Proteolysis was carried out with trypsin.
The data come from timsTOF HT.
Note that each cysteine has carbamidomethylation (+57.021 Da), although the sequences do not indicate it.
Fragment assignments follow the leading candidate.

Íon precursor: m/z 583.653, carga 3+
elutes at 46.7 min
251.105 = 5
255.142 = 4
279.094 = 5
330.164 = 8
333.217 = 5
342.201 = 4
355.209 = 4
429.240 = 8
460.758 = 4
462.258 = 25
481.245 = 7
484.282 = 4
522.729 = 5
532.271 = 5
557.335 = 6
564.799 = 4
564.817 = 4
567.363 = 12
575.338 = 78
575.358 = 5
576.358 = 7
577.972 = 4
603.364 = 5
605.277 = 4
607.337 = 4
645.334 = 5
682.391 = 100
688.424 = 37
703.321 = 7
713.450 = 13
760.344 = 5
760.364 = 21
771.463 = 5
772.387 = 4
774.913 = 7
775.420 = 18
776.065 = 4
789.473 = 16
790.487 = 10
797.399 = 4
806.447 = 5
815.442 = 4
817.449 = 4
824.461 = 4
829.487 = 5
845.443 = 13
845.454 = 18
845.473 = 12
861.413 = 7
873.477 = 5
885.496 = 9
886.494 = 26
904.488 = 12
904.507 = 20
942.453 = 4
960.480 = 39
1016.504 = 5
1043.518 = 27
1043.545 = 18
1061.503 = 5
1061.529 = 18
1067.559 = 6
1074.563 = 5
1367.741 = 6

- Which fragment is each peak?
  333.22 [y3], 462.26 [y4], 575.34 [y5], 688.42 [y6], 789.47 [y7], 904.51 [y8], 1067.56 [y9], 774.91 [y13++], 824.46 [y14++], 567.36 [b5], 682.39 [b6], 845.45 [b7], 960.48 [b8], 1061.53 [b9], 557.34 [y5-H2O], 771.46 [y7-H2O], 886.49 [y8-H2O], 815.44 [y14-H2O++], 1043.52 [b9-H2O], 577.97 [precursor-NH3+++], 330.16 [int(DTI)]

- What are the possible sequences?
  TVRPLDYDTILESVK
Assignment confidence: very high
Close rivals: none

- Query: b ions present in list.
  b5, b6, b7, b8 and b9.